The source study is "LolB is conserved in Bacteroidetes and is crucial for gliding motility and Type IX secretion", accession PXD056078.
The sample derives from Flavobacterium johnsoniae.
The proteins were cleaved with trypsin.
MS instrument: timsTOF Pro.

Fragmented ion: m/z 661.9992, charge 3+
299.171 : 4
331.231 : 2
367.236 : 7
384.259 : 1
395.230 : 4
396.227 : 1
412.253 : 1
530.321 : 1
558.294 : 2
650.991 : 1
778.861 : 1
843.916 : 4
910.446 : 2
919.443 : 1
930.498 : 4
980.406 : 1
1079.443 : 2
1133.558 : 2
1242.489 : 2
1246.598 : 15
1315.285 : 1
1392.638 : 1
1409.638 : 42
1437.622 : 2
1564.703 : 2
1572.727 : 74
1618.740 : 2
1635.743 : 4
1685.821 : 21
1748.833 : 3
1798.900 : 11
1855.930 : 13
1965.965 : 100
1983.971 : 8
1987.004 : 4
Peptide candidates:
#1 QGLIYYNSDRDEQALAK (confidence 99%)
Formula: C86H134N24O30
Bonds covered: 10 of 16
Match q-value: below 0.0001
Interpreted peaks:
299.171 : 4 b3
331.231 : 2 y3
367.236 : 7 unassigned
384.259 : 1 y4-H2O
395.230 : 4 b4-NH3
396.227 : 1 unassigned
412.253 : 1 b4
530.321 : 1 y5
558.294 : 2 b5-NH3
650.991 : 1 unassigned
778.861 : 1 unassigned
843.916 : 4 unassigned
910.446 : 2 b16-H2O(2+)
919.443 : 1 b16(2+)
930.498 : 4 y8
980.406 : 1 unassigned
1079.443 : 2 unassigned
1133.558 : 2 unassigned
1242.489 : 2 unassigned
1246.598 : 15 y11
1315.285 : 1 unassigned
1392.638 : 1 y12-NH3
1409.638 : 42 y12
1437.622 : 2 b12-NH3
1564.703 : 2 b13-H2O
1572.727 : 74 y13
1618.740 : 2 unassigned
1635.743 : 4 b14-H2O
1685.821 : 21 y14
1748.833 : 3 b15-H2O
1798.900 : 11 y15
1855.930 : 13 y16
1965.965 : 100 unassigned
1983.971 : 8 p
1987.004 : 4 unassigned